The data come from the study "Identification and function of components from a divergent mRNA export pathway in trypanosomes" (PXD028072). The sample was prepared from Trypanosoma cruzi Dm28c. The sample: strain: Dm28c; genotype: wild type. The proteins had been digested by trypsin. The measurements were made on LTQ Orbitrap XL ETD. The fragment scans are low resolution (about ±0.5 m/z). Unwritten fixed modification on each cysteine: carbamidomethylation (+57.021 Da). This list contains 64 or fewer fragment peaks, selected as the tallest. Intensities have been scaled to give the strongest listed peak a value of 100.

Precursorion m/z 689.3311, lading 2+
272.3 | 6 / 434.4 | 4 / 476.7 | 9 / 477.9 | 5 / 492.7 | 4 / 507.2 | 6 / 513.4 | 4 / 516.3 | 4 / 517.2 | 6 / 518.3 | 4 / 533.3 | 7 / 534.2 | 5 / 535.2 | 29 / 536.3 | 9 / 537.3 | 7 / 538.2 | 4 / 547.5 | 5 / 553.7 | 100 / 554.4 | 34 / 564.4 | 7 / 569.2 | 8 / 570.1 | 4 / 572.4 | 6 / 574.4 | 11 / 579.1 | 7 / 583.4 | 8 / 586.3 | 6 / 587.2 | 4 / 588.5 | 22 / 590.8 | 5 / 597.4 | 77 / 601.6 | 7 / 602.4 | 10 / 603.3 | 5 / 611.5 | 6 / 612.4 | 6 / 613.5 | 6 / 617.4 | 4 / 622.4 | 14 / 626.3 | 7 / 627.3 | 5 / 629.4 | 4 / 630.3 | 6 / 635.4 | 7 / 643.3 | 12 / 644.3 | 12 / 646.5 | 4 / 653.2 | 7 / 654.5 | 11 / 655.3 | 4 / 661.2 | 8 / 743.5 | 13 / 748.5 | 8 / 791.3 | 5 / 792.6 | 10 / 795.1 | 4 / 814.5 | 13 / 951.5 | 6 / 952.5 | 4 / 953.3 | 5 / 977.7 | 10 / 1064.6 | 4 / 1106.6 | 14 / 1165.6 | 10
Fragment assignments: 622.4 y5; 792.6 y7 +GI; 476.7 y8(2+) +C; 1106.6 y10 +PG; 553.7 y10(2+); 597.4 y11(2+) +S; 272.3 b3 +ALS; 586.3 b6 +PGC; 643.3 b7 +G; 588.5 y11-H2O(2+)
Top candidate: ALSPGCGIFDNAR 95%
PTMs: only the fixed ones
Formula: C58H92N18O19S
Matched intensity: 40%
Protein: Calpain-like cysteine peptidase (TCDM_09423, V5BEL3)
Location: 646-658
Measured neutral mass: 1376.648 Da